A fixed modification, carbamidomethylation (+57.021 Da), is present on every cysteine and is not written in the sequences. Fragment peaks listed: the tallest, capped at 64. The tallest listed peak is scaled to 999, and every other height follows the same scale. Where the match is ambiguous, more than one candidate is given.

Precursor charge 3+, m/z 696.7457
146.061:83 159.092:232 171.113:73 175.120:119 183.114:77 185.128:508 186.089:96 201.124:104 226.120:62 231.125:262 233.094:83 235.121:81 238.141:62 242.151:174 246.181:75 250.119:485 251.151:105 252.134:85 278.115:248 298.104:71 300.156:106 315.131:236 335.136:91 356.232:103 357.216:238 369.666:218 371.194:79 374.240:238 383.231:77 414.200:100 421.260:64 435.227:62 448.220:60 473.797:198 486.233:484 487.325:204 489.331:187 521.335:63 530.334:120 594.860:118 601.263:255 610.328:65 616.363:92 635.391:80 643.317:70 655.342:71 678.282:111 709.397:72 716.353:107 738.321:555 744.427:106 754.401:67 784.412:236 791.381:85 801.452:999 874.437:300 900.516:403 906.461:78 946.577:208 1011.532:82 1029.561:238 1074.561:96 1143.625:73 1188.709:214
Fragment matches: 242.151: internal ALG, 246.181: y(2)+, 300.156: internal GLE, 315.131: internal GQE, 356.232: y(3)-H2O+, 357.216: y(3)-NH3+, 371.194: internal QEI, 374.240: y(3)+, 383.231: internal PTAL, 414.200: internal EVGQ, 473.797: b(9)++, 487.325: y(4)+, 489.331: b(4)-H2O+, 521.335: b(10)-H2O++, 530.334: b(10)++, 594.860: b(11)++, 616.363: y(5)+, 635.391: b(12)-H2O++, 744.427: y(6)+, 784.412: y(7)-NH3+, 801.452: y(7)+, 900.516: y(8)+, 946.577: b(9)+, 1029.561: y(9)+, 1188.709: b(11)+
Suggested sequence: KIKHPTALGLEVGQEIQVK (99%)
Calculated monoisotopic mass: 2087.2103 Da; Backbone bonds with an ion: 9 of 18; Protein: Polyribonucleotide nucleotidyltransferase 1, mitochondrial (PNPT1, Q8TCS8); Protein positions: 716-734; Organism: Homo sapiens; Measured neutral mass: 2087.215 Da

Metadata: Sample species: Homo sapiens. The sample: material: cultured colon cancer cells; method: Q Exactive LC-MS/MS. The peptides come from proteins digested with trypsin. Note that fragmentation was by HCD.